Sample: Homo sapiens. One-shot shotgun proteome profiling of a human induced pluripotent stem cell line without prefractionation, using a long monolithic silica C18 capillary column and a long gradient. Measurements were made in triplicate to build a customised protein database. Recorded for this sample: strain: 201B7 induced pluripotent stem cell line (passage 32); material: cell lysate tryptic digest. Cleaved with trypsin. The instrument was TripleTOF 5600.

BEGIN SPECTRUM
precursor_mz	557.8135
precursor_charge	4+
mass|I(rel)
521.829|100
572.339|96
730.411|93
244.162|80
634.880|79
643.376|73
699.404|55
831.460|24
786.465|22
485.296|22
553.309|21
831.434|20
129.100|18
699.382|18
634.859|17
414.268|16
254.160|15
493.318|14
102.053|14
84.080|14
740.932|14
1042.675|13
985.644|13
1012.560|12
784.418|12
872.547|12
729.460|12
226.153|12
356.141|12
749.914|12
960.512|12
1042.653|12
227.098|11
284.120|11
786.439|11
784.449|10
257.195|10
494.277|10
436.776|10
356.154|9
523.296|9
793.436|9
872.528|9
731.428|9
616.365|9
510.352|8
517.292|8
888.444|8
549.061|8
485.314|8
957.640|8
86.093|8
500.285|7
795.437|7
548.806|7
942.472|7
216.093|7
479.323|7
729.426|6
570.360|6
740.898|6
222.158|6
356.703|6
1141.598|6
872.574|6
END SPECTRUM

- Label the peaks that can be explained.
  244.162 -> y2 | 414.268 -> y4 | 485.314 -> y5 | 572.339 -> y6 | 643.376 -> y7 | 730.411 -> y8 | 831.460 -> y9 | 960.512 -> y10 | 257.195 -> b2 | 129.100 -> b2++ | 510.352 -> b4 | 872.547 -> b8 | 436.776 -> b8++ | 985.644 -> b9 | 493.318 -> b9++ | 1042.653 -> b10 | 521.829 -> b10++ | 570.360 -> b11++ | 634.880 -> b12++ | 699.404 -> b13++ | 749.914 -> b14++ | 500.285 -> b14+++ | 793.436 -> b15++ | 226.153 -> y2-H2O | 356.703 -> y8-H2O++ | 942.472 -> y10-H2O | 740.932 -> b14-H2O++ | 784.418 -> b15-H2O++ | 957.640 -> a9 | 553.309 -> parent-H2O++++ | 254.160 -> int(PR) | 84.080 -> Imm-K-NH3

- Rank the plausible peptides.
  KKPRPPPALGPEETSASAGLPK
Confidence in the match: confident, 99%